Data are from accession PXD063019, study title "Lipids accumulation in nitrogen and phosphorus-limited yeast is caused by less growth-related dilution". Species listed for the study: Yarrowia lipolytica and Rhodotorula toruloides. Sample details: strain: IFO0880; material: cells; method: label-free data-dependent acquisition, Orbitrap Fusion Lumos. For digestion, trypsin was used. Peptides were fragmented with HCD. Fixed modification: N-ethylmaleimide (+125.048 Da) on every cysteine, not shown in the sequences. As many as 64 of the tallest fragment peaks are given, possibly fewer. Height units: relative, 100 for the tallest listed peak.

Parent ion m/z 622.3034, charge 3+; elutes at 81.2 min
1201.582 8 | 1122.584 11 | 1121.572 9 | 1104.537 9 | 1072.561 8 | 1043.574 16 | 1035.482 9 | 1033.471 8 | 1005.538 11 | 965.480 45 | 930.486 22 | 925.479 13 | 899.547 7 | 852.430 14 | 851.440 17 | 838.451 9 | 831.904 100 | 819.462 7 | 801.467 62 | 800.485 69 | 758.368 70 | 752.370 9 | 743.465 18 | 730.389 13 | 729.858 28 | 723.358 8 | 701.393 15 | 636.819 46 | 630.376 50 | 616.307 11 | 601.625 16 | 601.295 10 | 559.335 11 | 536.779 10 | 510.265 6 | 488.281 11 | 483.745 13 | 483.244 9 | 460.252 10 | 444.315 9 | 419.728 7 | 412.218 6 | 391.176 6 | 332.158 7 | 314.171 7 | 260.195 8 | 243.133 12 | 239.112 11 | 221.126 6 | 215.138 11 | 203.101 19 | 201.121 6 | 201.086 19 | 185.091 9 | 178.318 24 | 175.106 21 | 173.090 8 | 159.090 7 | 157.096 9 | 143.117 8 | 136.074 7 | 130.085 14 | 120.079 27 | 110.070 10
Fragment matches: 110.070 = Imm-H, 120.079 = Imm-F, 157.096 = internal VG, 159.090 = Imm-W, 173.090 = internal AE-CO, 175.106 = a2, 185.091 = b2-H2O, 201.086 = internal AE, 203.101 = b2, 332.158 = b3-H2O, 391.176 = internal FGW, 419.728 = y8^2, 460.252 = y4, 536.779 = y10^2, 601.295 = y11^2, 616.307 = prec-H2O^3, 636.819 = y12^2, 701.393 = y7, 729.858 = y13^2, 758.368 = y14^2, 831.904 = y15^2, 838.451 = y8, 925.479 = y9, 1072.561 = y10, 1201.582 = y11
Best candidate: TTFGWAEFSHAAVGIDR, firm, 99%
PTMs: none
Molecular formula: C85H121N23O25
Monoisotopic mass: 1863.8904 Da
Error: -1.1 ppm
Explained intensity: 45%
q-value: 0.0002
Cleavage: one end was not made by the enzyme